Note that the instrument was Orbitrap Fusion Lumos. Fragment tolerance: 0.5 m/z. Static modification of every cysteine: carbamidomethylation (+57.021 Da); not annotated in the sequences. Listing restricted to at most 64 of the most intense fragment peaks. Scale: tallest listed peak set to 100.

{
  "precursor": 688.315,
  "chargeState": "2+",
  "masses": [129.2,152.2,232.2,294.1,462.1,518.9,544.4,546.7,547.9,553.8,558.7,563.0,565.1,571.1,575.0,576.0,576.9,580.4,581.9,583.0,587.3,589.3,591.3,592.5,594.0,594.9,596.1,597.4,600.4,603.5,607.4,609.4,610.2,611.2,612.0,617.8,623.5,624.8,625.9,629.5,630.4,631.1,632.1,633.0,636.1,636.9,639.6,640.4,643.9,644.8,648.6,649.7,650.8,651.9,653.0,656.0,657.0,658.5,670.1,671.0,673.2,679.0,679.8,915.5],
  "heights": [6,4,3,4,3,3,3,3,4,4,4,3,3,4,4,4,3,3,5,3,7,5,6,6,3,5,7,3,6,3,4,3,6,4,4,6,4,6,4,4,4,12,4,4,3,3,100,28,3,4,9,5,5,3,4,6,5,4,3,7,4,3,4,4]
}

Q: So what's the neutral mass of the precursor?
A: Multiplying (m/z − 1.00728) by 2 gives a neutral mass of 1374.615 Da.

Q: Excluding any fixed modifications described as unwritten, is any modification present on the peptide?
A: Yes. Reportable: phosphorylation on S3.

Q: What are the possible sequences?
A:
1. RHS[Phospho]VVAGGGGGEGR	near certain, 99%

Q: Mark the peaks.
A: a1 = 129.2 | y2 = 232.2 | b2 = 294.1 | y7 = 589.3 | a5 = 631.1 | precursor-H3PO4++ = 639.6 | y11 = 915.5

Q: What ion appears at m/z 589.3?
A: At m/z 589.3 the ion is y7, which denotes the last 7 residues (GGGGEGR), charge 1+.

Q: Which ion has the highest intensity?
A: Identity of m/z 639.6: precursor-H3PO4++ - the whole peptide after loss of phosphoric acid.

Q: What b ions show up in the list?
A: b2.

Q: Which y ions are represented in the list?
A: y2, y7 and y11.